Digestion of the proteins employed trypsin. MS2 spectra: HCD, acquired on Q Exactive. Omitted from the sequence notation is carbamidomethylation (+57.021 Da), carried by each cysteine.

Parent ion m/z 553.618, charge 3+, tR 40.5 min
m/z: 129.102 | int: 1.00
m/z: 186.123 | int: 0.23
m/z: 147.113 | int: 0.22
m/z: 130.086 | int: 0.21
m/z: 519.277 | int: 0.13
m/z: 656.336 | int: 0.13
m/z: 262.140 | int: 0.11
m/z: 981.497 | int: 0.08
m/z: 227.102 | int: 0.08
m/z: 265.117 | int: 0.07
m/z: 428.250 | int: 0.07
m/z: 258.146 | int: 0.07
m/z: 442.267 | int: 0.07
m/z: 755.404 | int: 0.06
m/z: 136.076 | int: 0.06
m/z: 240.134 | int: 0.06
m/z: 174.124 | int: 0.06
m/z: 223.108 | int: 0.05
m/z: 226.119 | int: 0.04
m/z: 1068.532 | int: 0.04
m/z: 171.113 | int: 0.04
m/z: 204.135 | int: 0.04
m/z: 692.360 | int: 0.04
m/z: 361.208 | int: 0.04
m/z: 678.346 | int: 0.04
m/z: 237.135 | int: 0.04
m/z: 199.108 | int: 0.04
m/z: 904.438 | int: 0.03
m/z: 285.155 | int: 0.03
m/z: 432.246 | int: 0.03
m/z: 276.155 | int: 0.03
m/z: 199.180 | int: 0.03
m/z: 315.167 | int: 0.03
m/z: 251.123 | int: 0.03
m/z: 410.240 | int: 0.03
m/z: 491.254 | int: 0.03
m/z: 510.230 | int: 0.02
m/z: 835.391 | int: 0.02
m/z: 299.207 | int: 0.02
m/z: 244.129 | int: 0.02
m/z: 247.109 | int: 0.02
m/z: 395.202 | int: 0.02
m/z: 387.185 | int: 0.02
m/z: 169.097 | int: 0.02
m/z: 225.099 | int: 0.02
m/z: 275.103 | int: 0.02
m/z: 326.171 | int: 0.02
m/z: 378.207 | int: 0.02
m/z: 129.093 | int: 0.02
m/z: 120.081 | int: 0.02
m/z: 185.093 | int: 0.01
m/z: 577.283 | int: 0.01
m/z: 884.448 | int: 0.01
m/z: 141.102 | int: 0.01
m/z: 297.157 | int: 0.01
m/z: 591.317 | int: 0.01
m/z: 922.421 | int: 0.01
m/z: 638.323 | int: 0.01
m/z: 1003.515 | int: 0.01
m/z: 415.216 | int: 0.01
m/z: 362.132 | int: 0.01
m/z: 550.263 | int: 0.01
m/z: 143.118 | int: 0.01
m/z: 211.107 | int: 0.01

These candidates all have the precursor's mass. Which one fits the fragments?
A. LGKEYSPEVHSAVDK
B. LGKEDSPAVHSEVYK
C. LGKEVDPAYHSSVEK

Answer: A
Compare the matched b and y ions: 19 for A, 4 for B and 6 for C.

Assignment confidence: 0.99
Ion assignments: 147.113: y1; 262.140: y2; 361.208: y3; 432.246: y4; 519.277: y5; 656.336: y6; 755.404: y7; 378.207: y7++; 884.448: y8; 981.497: y9; 491.254: y9++; 1068.532: y10; 171.113: b2; 299.207: b3; 428.250: b4; 591.317: b5; 678.346: b6; 904.438: b8; 1003.515: b9; 129.102: y1-H2O; 130.086: y1-NH3; 244.129: y2-H2O; 415.216: y4-NH3; 638.323: y6-H2O; 141.102: b3-H2O++; 410.240: b4-H2O; 143.118: a2; 240.134: int(SAV-H2O); 258.146: int(SAV); 297.157: int(GKE-H2O); 315.167: int(GKE); 326.171: int(PEV); 395.202: int(VHSA); 550.263: int(PEVHS); 136.076: immonium Y